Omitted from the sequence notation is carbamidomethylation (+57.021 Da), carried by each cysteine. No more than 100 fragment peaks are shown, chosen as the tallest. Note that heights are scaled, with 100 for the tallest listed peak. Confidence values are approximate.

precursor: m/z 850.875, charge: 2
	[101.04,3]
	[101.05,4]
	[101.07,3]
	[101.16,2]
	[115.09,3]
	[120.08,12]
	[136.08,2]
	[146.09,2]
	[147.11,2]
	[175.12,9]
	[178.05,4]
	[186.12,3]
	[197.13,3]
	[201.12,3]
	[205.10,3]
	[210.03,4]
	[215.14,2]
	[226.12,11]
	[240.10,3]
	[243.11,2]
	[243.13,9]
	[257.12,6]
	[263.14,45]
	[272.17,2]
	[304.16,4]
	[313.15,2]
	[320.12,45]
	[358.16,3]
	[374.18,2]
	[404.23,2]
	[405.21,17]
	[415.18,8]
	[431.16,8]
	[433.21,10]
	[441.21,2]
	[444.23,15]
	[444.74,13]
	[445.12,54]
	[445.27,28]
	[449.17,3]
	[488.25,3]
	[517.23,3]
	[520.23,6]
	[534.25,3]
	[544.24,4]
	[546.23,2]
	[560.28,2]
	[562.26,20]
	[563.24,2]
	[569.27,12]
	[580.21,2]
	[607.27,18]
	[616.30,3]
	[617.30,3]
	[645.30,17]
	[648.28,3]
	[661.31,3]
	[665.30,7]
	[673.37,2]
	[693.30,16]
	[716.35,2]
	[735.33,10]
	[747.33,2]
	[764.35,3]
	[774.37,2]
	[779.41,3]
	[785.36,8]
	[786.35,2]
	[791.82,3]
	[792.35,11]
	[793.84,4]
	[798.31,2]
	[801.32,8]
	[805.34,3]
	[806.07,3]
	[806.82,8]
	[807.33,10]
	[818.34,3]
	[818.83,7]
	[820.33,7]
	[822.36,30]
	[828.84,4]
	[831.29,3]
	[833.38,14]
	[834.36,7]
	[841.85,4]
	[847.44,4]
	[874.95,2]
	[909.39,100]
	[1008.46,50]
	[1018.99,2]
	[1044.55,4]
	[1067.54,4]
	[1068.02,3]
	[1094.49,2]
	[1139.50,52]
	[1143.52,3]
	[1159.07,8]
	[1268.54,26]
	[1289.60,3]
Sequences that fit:
1) FGDLEMVSSQSSEER	99%
PTMs: none | Calculated monoisotopic mass: 1699.7359 Da | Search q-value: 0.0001 | From protein: TBC1 domain family, member 8 (Tbc1d8, F1LWZ7) | Location: 441-455 | Taxon: Rattus norvegicus | Neutral mass: 1699.735 Da
Peak annotations:
101.07: Imm-Q
120.08: Imm-F
175.12: y1
205.10: b2
215.14: int LE-CO
243.13: int LE
304.16: y2
320.12: b3
358.16: int DLE
374.18: int LEM
405.21: a4
415.18: int GDLE
433.21: b4
520.23: y4
534.25: a5
544.24: b5-H2O
562.26: b5
607.27: y5
693.30: b6
735.33: y6
792.35: b7
805.34: y7-NH3
822.36: y7
909.39: y8
1008.46: y9
1094.49: b10
1139.50: y10
1268.54: b12

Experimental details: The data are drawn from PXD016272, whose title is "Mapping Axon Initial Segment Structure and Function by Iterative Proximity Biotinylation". The sample analysed here came from Rattus norvegicus. Sample conditions: strain: Sprague-Dawley; material: primary hippocampal neurons; extract: streptavidin pull-down of biotinylated proteins. Enzyme used for proteolysis: trypsin. Precursors were fragmented using HCD.